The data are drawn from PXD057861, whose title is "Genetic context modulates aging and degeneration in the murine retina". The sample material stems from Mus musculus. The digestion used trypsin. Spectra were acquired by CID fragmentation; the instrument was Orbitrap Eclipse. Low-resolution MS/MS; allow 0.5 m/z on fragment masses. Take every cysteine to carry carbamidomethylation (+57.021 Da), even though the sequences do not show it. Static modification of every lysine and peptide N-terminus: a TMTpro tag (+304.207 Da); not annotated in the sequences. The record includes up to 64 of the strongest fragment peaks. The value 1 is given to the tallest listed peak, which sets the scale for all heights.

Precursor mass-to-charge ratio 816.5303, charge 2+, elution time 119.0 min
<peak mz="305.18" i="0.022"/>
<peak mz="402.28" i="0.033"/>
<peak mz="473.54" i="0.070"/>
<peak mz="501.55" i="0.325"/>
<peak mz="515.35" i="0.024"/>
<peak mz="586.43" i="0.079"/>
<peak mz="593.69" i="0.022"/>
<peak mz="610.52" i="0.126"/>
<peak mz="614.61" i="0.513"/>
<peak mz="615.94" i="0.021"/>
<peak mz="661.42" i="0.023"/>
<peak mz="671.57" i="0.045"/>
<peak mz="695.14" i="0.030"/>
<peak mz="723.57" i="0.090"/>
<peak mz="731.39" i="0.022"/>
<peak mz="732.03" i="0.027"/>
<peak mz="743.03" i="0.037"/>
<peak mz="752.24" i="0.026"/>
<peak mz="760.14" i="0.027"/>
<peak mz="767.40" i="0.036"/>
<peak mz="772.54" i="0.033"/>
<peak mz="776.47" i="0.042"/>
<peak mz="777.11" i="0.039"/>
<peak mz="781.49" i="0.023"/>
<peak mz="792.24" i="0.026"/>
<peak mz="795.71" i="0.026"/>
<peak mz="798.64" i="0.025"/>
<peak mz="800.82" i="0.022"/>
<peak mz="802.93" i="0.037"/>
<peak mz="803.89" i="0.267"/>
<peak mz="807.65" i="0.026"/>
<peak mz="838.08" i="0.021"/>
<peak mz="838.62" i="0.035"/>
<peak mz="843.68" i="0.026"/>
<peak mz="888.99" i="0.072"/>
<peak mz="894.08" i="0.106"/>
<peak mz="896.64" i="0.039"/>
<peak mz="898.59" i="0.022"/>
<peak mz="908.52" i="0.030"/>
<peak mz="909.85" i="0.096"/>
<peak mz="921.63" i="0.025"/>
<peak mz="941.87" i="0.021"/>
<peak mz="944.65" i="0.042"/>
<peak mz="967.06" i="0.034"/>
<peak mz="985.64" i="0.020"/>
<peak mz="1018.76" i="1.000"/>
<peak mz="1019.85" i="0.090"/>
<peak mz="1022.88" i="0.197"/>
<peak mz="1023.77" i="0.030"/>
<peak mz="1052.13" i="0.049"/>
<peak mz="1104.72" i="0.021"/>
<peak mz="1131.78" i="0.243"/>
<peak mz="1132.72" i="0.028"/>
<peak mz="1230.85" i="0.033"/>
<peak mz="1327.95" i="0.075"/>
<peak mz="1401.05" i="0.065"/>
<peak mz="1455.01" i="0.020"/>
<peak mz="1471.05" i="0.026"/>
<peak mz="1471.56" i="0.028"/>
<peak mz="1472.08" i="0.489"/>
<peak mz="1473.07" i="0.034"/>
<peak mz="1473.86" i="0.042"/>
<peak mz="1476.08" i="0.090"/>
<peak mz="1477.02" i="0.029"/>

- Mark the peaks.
  610.52 -> y(5)+ | 723.57 -> y(6)+ +L | 1018.76 -> y(9)+ +PVV | 1131.78 -> y(10)+ +L | 1230.85 -> y(11)+ +V | 402.28 -> b(1)+ +P | 501.55 -> b(2)+ +V | 614.61 -> b(3)+ +L | 909.85 -> b(6)+ +PVV | 1022.88 -> b(7)+ +L | 473.54 -> a(2)+ | 807.65 -> p-H2O++ | 1019.85 -> y(9)+ 13C | 1023.77 -> b(7)+ 13C | 1132.72 -> y(10)+ 13C

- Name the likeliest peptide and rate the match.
  1. PVLPVVLPLQPR | 99%